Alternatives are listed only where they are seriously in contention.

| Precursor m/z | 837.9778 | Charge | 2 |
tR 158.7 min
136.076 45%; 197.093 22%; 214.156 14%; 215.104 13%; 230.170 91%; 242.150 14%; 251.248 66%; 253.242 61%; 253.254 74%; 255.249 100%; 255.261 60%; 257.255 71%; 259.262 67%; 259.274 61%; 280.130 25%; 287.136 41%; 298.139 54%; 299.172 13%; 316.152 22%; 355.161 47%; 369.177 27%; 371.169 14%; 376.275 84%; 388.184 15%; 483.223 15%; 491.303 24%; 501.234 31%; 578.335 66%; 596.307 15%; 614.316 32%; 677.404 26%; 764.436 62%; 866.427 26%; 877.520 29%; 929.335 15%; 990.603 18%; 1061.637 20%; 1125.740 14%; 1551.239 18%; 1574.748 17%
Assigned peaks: {"intact tag": 230.170, "y1": 376.275, "y3": 578.335, "y5": 764.436, "b3-H2O": 298.139, "b4-H2O": 355.161, "internal TGQ": 287.136, "b6": 614.316, "b5": 501.234, "y6": 877.520, "y4": 677.404, "y2": 491.303, "b2-H2O": 197.093, "b3": 316.152, "y8": 1061.637, "y7": 990.603, "b5-H2O": 483.223, "internal TTGQ": 388.184, "b6-H2O": 596.307, "internal GQL": 299.172, "b2": 215.104}
Proposed sequence: (ac)-ATTGQLALLSVSDK(tmt), confident
Modifications: acetylation on the N-terminus and a TMT 6/10/11-plex tag on K14
Theoretical neutral mass: 1673.9403 Da
Mass error: +0.5 ppm
Bonds covered: 11 of 13
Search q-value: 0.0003
Precursor neutral mass: 1673.941 Da

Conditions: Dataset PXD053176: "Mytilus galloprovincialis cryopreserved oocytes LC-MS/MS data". Organism(s): Mytilus galloprovincialis. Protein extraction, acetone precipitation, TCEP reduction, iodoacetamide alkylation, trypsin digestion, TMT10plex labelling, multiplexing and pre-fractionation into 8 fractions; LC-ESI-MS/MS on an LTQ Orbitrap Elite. Sample details: material: oocytes; multiplexed conditions: seawater control, DMSO 1.5 M, ethylene glycol 1.5 M, each cryoprotectant with flash freezing or monitored slow freezing; fraction: 4. Digestion enzyme: trypsin. Data acquired on LTQ Orbitrap Elite.